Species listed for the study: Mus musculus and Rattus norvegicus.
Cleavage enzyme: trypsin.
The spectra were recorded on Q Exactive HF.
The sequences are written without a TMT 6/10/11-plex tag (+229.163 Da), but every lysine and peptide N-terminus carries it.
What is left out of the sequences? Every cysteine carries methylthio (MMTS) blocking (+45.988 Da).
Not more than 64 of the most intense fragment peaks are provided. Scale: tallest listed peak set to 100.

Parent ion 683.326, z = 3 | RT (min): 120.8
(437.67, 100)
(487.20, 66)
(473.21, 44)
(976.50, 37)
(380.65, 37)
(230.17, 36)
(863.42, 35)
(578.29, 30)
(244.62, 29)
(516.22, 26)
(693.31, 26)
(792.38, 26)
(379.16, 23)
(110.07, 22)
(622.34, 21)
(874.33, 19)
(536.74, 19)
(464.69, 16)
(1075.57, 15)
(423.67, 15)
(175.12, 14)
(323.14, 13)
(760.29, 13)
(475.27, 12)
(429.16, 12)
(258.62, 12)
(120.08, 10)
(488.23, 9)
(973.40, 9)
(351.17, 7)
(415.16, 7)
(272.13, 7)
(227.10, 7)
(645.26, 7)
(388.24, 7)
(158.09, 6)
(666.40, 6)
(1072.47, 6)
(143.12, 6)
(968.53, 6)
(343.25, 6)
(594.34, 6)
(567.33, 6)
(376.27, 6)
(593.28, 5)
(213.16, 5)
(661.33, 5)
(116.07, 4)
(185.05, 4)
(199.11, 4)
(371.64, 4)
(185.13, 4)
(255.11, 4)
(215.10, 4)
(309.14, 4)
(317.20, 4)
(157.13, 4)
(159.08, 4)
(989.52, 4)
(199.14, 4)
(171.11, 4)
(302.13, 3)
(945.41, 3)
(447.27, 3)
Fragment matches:
437.67	b5^2
487.20	b6^2
976.50	y9
380.65	b4^2
230.17	intact tag
863.42	y8
578.29	y5
516.22	b2
693.31	y6
792.38	y7
379.16	b1
110.07	immonium H
874.33	b5
536.74	b7^2
1075.57	y10
175.12	y1
323.14	b3^2
760.29	b4
429.16	b5-17^2
258.62	b2^2
488.23	a2
973.40	b6
351.17	a1
272.13	y2-17
645.26	b3
158.09	y1-17
1072.47	b7
143.12	AV-28 internal
593.28	b8^2
213.16	VL internal
371.64	b4-18^2
185.13	LA internal
215.10	VD internal
157.13	LA-28 internal
199.14	VV internal
171.11	AV internal
302.13	VDS internal
945.41	a6
Best hit: CHEDNVVLAVDSTTNR
Est. probability: 0.99
Other candidates: none found
Chemical formula: C80[13C]4H139N24[15N]O30S2
Theoretical neutral mass: 2046.9666 Da
Explained intensity: 74%
Bonds covered: 12 of 15
Precursor neutral mass: 2046.956 Da
Order not fixed by the main ion series: S12-N15